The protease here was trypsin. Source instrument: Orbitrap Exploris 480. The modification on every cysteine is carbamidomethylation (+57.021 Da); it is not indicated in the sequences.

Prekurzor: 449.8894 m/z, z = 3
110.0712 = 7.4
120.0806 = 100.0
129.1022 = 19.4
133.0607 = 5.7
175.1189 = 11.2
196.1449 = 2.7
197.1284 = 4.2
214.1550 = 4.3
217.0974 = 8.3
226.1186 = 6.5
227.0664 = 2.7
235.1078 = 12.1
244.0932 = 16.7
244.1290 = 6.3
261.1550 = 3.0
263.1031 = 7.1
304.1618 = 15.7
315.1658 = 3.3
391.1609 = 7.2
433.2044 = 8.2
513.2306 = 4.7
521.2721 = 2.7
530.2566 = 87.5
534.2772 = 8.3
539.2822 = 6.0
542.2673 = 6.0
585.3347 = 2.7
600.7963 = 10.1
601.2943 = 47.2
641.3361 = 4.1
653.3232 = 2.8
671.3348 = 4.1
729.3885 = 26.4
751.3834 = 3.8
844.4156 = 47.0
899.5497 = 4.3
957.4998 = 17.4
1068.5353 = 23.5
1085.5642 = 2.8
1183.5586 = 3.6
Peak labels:
- y(1) +R, 175.1189
- y(2) +E, 304.1618
- y(3) +E, 433.2044
- y(4) +P, 530.2566
- y(5) +A, 601.2943
- y(6) +K, 729.3885
- y(7) +D, 844.4156
- y(8) +I, 957.4998
- y(9) +Q, 1085.5642
- y(10)++ +D, 600.7963
- b(2) +FD, 263.1031
- b(3) +Q, 391.1609
- y(4)-NH3, 513.2306
- y(9)-NH3, 1068.5353
- y(9)-H2O++, 534.2772
- y(10)-NH3, 1183.5586
- a(2), 235.1078
- int DQ, 244.0932
- int DK, 244.1290
- int DKA, 315.1658
- immonium F, 120.0806
Match: FDQIDKAPEER [0.99]
Chemical formula: C58H90N16O21
Calculated mass: 1346.6466 Da
Mass error: -0.2 ppm
Explained intensity: 82%
Bonds covered: 10 of 10
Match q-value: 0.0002
Precursor neutral mass: 1346.646 Da
Specificity: one end was not made by the enzyme
Stretches of unproven order: none